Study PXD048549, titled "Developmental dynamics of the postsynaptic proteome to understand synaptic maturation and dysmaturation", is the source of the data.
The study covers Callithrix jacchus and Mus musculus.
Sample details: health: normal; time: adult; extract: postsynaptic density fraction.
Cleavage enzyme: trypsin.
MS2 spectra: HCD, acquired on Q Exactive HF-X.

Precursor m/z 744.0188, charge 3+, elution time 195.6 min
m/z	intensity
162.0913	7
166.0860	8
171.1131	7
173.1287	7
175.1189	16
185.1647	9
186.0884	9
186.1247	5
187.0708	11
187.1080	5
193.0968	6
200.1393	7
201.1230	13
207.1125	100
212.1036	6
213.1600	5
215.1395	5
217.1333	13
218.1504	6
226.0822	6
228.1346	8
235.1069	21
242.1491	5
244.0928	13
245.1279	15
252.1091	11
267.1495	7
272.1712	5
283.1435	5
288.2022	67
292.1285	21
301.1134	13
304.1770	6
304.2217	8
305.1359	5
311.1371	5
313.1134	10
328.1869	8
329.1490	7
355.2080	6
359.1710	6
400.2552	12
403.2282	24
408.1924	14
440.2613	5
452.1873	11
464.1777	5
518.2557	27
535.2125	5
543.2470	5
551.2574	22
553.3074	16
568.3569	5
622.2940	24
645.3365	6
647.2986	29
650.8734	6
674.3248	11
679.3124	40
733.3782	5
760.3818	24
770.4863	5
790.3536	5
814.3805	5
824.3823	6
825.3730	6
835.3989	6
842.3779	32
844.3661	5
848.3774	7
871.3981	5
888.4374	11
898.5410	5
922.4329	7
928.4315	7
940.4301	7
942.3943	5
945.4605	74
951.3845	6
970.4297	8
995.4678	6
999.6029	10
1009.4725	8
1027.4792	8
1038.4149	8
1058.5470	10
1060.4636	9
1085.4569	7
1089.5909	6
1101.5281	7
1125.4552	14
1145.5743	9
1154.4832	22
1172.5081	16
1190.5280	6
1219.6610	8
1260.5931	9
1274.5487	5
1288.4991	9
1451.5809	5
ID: HNAEVAGYQDSIGQLEN[Deamidated]DLR
Est. probability: 0.99
Modifications: deamidation on N17
Theoretical neutral mass: 2229.0298 Da
Intensity explained: 51%
Protein: Internexin neuronal intermediate filament protein alpha (INA, F6QYT4)
Position in protein: 407-426
Observed mass: 2229.035 Da
Residues the ladder does not order: H1-N2, A3-E4
Ions assigned:
y8 945.4605
y2 288.2022
b7 679.3124
b8 842.3779
y5 647.2986
y4 518.2557
y6 760.3818
b6 622.2940
y3 403.2282
b5 551.2574
b11-H2O 1154.4832
internal YQ 292.1285
b11 1172.5081
y1 175.1189
internal SI 201.1230
internal QD 244.0928
b4 452.1873
y7 888.4374
b2 252.1091
y9 1058.5470
y10 1145.5743
internal NA 186.0884
y11 1260.5931
b9 970.4297
internal VAG 228.1346
b10 1085.4569
internal SI-CO 173.1287
b16-NH3 2+ 848.3774
y8-NH3 928.4315
internal VA 171.1131
a8 814.3805
internal QL 242.1491
b3-H2O 305.1359
internal GYQD 464.1777